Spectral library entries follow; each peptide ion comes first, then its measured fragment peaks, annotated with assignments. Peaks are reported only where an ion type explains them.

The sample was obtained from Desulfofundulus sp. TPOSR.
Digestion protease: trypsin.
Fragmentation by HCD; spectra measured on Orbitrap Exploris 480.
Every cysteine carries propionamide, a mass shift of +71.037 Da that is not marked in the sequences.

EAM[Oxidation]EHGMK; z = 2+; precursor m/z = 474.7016
102.055 15 a1
110.072 13 immonium H
129.103 40 y1-H2O
130.087 22 y1-NH3
147.114 46 y1
173.093 24 a2
183.077 12 b2-H2O
195.089 5 int HG
201.088 9 b2
277.089 4 int M[Oxidation]E
278.154 11 y2
324.133 4 int EHG
330.113 22 b3-H2O
335.176 48 y3
342.662 12 y6-CH4SO^2
348.121 3 b3
374.661 15 y6^2
378.181 11 y7-CH4SO^2
410.180 23 y7^2
442.703 8 prec-CH4SO^2
454.223 3 y4-H2O
455.170 3 int EHGM
465.696 100 prec-H2O^2
472.236 31 y4
583.270 10 y5-H2O
596.217 10 b5-H2O
601.279 25 y5
653.237 20 b6-H2O
671.250 5 b6
684.316 25 y6-CH4SO
738.293 8 b7-CH4SO
748.313 22 y6
784.283 10 b7-H2O
802.296 8 b7
819.355 6 y7
Estimated confidence: confident, 99%

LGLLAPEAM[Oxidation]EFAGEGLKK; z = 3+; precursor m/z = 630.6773
102.056 4 immonium E
120.081 7 immonium F
129.103 20 y1-H2O
141.103 4 int AP-CO
143.119 7 a2
147.113 6 y1
157.134 6 int LA-CO
169.098 4 int AP
171.113 14 b2
185.129 7 int LA
199.108 4 int PE-CO
199.182 8 int LL-CO
227.103 6 int PE
227.175 5 int LL
275.209 6 y2
284.198 37 b3
298.143 7 int APE
355.236 13 int GLLA
445.179 5 int PEAM[Oxidation]
445.315 4 y4
598.806 6 y11^2
654.325 4 y12-H2O^2
663.323 5 y12^2
679.854 28 y13-CH4SO^2
702.422 11 y7
711.854 100 y13^2
715.370 15 y14-CH4SO^2
738.367 6 y14-H2O^2
747.371 48 y14^2
803.914 9 y15^2
849.485 12 y8
888.962 7 y17^2
1061.571 5 y10-CH4SO
1132.606 4 y11-CH4SO
1196.602 7 y11
1422.701 10 y13
Estimated confidence: confident, 99%

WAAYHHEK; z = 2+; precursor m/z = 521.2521
110.072 34 immonium H
129.103 36 y1-H2O
130.087 16 y1-NH3
136.077 11 immonium Y
147.114 28 y1
159.092 89 immonium W
230.130 39 a2
258.123 28 b2
267.111 8 int HE
329.162 12 b3
372.168 6 int AYH
392.692 10 y6^2
413.215 31 y3
428.212 13 y7^2
509.228 9 int AYHH
512.254 10 prec-H2O^2
512.736 100 prec-NH3^2
550.281 21 y4
713.341 19 y5
766.354 8 b6
784.377 81 y6
837.396 8 y7-H2O
855.415 63 y7
Estimated confidence: confident, 99%